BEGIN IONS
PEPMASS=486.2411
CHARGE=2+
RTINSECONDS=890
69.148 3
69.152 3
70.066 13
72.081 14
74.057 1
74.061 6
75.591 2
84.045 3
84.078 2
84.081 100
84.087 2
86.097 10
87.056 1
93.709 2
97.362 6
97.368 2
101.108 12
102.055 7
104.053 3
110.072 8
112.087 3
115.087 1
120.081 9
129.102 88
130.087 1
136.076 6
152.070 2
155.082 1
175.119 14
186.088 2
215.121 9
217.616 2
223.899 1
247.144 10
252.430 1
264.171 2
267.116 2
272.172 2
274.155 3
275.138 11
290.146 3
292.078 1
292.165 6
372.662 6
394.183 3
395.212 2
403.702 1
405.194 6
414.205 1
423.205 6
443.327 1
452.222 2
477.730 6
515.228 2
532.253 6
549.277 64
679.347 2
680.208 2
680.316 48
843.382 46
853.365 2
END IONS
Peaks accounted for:
ion	m/z
y1	175.119
y3	452.222
y4	549.277
y4++	275.138
y5	680.316
y6	843.382
b2	292.165
b3	423.205
y4-NH3	532.253
b2-H2O	274.155
b3-H2O	405.194
a1	101.108
a2	264.171
a3	395.212
precursor-NH3++	477.730
imm P	70.066
imm K-NH3	84.081
imm N	87.056
imm M	104.053
imm R-NH3	112.087
imm Y	136.076
Candidate: KYMPYNR
Conf.: very high
Theoretical neutral mass: 970.4695 Da | Precursor error: -1.9 ppm | Explained intensity: 61% | Protein match: Large ribosomal subunit protein bL35 (rpmI, A1B4C2) | Location: 60-66 | Organism: Paracoccus denitrificans | Stretches of unproven order: Y5-N6

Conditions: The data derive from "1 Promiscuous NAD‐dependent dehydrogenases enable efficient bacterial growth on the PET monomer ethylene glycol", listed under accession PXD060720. Sample species: Paracoccus denitrificans SD1. Sample conditions: material: cells. Protein cleavage by trypsin. Instrument = Orbitrap Exploris 480; fragmentation = HCD.